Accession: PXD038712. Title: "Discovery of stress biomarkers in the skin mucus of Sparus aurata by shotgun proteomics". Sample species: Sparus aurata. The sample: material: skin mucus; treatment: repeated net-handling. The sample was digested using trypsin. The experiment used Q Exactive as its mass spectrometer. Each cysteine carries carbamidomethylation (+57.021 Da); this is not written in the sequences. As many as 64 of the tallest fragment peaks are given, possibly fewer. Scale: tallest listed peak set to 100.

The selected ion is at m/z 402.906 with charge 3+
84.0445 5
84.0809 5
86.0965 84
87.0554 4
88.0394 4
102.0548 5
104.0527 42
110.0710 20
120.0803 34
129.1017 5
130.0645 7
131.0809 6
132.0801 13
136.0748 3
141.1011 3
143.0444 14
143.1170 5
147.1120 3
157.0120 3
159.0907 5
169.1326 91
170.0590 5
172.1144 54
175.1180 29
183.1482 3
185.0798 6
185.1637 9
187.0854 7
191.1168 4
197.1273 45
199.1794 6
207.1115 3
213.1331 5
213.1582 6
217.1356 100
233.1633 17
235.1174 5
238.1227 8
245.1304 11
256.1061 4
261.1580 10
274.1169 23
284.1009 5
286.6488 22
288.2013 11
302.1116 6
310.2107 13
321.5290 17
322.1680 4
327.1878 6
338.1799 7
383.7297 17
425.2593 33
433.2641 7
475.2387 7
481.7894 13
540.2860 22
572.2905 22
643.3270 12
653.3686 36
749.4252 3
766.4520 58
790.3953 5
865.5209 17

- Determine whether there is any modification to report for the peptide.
  Negative.

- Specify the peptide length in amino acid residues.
  The peptide is 10 residues long.

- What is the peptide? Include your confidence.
  MLPVLLDHLR
Confidence in the match: 99%

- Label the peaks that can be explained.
  86.0965 imm(L/I)
88.0394 imm(D)
104.0527 imm(M)
110.0710 imm(H)
169.1326 internal PV-CO
175.1180 y1
185.1637 internal VL-CO
197.1273 internal PV
213.1331 y3^2+
213.1582 internal VL
217.1356 a2
245.1304 b2
288.2013 y2
310.2107 internal LPV
321.5290 y8^3+
327.1878 y5^2+
383.7297 y6^2+
425.2593 y3
433.2641 y7^2+
481.7894 y8^2+
540.2860 y4
653.3686 y5
749.4252 y6-NH3
766.4520 y6
865.5209 y7
Apparently also in the isolation window: DWLFAPHYR (3+), giving b2 302.1116, y2 338.1799, y3 475.2387, y4 572.2905, y5 643.3270, y6 790.3953